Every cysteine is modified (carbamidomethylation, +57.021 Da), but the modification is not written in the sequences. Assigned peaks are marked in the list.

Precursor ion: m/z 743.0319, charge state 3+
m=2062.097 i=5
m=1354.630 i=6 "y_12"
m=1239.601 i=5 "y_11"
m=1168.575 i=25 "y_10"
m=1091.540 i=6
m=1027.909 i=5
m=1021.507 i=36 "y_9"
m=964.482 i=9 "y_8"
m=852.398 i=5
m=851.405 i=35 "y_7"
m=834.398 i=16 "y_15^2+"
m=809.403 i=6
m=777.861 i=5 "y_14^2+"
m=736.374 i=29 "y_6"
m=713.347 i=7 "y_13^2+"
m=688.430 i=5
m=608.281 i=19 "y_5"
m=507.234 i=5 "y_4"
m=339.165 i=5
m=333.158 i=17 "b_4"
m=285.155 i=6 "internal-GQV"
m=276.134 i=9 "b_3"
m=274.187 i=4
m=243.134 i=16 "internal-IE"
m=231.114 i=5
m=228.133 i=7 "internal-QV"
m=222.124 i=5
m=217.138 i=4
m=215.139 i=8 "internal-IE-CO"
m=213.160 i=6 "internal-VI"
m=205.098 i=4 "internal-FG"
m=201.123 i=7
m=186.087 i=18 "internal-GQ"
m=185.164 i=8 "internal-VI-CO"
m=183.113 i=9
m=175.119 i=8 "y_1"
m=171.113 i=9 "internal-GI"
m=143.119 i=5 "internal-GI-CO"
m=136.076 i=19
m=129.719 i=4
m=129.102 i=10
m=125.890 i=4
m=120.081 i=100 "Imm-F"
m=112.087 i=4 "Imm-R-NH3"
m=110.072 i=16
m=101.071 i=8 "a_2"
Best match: GAFGQVIEADAFGIDKTATCR
Match confidence: 0.99
PTMs: only the fixed ones
Monoisotopic mass: 2226.0739 Da
Matched intensity: 77%
Bond coverage: 15 of 20
Organism: Homo sapiens
Observed mass: 2226.074 Da

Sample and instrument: Sample from Homo sapiens. Cells fractionated into secreted, cytoplasmic and nuclear proteins; cytoplasmic proteins digested for data-dependent bottom-up LC-MS/MS on a Q Exactive Orbitrap; MaxQuant label-free quantification. Conditions of this sample: strain: HUVEC (primary human umbilical vein endothelial cells); material: endothelial cells; extract: cytoplasmic protein fraction; treatment: untreated control; method: Q Exactive, data-dependent acquisition, label-free. Protease for the digest: trypsin. Fragmentation used: HCD.